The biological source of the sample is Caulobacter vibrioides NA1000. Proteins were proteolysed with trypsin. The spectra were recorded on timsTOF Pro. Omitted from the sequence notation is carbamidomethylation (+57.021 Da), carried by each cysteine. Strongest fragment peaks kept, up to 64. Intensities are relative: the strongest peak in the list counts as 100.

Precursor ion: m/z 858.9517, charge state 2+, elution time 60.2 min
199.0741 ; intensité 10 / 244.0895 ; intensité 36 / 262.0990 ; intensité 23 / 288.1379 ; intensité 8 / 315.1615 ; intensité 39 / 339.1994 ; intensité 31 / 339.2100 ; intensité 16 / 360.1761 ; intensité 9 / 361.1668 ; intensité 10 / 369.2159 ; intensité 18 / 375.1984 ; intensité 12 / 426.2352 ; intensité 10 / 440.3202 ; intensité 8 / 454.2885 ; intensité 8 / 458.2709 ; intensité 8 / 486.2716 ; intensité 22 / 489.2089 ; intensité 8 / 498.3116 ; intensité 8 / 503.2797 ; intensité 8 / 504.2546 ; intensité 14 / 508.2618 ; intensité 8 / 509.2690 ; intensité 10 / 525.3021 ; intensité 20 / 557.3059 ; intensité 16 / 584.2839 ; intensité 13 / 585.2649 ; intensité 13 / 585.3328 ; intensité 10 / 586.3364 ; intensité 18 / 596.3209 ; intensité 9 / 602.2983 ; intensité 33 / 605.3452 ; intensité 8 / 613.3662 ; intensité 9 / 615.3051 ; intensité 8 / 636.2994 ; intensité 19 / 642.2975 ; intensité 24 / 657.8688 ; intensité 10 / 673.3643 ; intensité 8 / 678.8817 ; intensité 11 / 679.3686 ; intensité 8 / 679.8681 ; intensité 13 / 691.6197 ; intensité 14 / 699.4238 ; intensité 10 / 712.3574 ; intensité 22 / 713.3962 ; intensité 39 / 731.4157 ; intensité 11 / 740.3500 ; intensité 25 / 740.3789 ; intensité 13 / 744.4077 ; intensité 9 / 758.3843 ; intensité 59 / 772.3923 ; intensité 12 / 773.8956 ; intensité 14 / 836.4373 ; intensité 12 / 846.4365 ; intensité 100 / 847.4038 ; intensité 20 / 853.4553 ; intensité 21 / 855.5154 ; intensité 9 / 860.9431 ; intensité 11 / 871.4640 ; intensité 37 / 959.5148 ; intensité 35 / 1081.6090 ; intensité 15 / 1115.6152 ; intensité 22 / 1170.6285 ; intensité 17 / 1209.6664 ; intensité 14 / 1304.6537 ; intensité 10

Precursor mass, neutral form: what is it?
The neutral mass is 1715.889 Da, from (m/z − 1.00728) × 2.

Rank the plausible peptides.
SNLVGMGVLPLQFVQD (confidence 99%)

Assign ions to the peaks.
y7	846.4365
b8	758.3843
b3	315.1615
int PLQFVQ	713.3962
b9	871.4640
y2-H2O	244.0895
y8	959.5148
b6	602.2983
int PLQ	339.1994
b7-NH3	642.2975
y2	262.0990
int PLQF	486.2716
y10	1115.6152
b9-H2O	853.4553
y5	636.2994
b11	1081.6090
b12	1209.6664
b6-NH3	585.2649
b8-H2O	740.3789
b6-H2O	584.2839
y3	361.1668
int VGM	288.1379

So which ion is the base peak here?
The peak at m/z 846.4365 is the ion y7, which here means the last 7 residues (PLQFVQD), charge 1+.

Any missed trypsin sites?
No missed sites.

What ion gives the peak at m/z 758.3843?
The ion observed at m/z 758.3843 is b8. It represents the first 8 residues (SNLVGMGV), charge 1+.

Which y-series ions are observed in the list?
y2, y3, y5, y7, y8 and y10.